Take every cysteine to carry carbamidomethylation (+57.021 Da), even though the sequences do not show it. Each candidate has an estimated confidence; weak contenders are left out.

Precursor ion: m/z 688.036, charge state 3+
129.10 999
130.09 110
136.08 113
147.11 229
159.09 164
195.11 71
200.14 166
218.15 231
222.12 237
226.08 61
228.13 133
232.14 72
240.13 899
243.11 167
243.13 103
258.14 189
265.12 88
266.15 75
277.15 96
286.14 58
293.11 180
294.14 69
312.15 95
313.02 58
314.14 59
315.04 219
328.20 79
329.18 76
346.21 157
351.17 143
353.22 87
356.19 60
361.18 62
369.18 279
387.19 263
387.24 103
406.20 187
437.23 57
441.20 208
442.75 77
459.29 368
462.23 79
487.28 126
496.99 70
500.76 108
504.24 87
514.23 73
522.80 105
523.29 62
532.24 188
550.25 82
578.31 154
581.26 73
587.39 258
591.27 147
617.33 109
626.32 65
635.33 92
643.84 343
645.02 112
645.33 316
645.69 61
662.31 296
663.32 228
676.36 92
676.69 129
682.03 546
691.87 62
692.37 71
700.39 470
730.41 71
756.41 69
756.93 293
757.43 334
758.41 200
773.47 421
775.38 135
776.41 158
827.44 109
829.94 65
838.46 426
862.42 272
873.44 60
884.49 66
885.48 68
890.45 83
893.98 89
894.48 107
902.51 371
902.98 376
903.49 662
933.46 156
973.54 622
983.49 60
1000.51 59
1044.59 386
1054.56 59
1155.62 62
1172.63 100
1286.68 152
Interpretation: EKEYLLNQAAEWKLQAK (confident, 99%)
PTMs: none
Chemical formula: C94H148N24O28
Cleavages seen: 16 of 16
Organism: Homo sapiens
Neutral mass: 2061.086 Da
Assignments:
ion	m/z
y1	147.11
y2	218.15
y3	346.21
y4	459.29
y5	587.39
y6	773.47
y6²⁺	387.24
y7	902.51
y8	973.54
y8²⁺	487.28
y9	1044.59
y9²⁺	522.80
y10	1172.63
y11	1286.68
y11²⁺	643.84
y12²⁺	700.39
y13²⁺	756.93
y14²⁺	838.46
y15²⁺	902.98
y16³⁺	645.02
b2	258.14
b3	387.19
b4	550.25
b6	776.41
b7	890.45
b11²⁺	645.33
y1-H2O	129.10
y1-NH3	130.09
y2-H2O	200.14
y3-H2O	328.20
y3-NH3	329.18
y7-H2O	884.49
y7-NH3	885.48
y7-H2O²⁺	442.75
y10-NH3	1155.62
y10-NH3²⁺	578.31
y11-NH3²⁺	635.33
y12-NH3²⁺	691.87
y14-NH3²⁺	829.94
y15-H2O²⁺	893.98
b2-H2O	240.13
b3-H2O	369.18
b4-H2O	532.24
b6-H2O	758.41
b7-NH3	873.44
b8-H2O	1000.51
b8-H2O²⁺	500.76
prec-H2O³⁺	682.03
internal LN	228.13
internal NQ	243.11
internal EY-CO	265.12
internal YL	277.15
internal EY	293.11
internal NQA	314.14
internal LNQ	356.19
internal EYL	406.20
imm(Y)	136.08
imm(W)	159.09
y12-NH3²⁺ isotope	692.37
y13²⁺ isotope	757.43
y15-H2O²⁺ isotope	894.48
y15²⁺ isotope	903.49

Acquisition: Origin (species): Homo sapiens. Digestion was done with trypsin. Frag. method: HCD.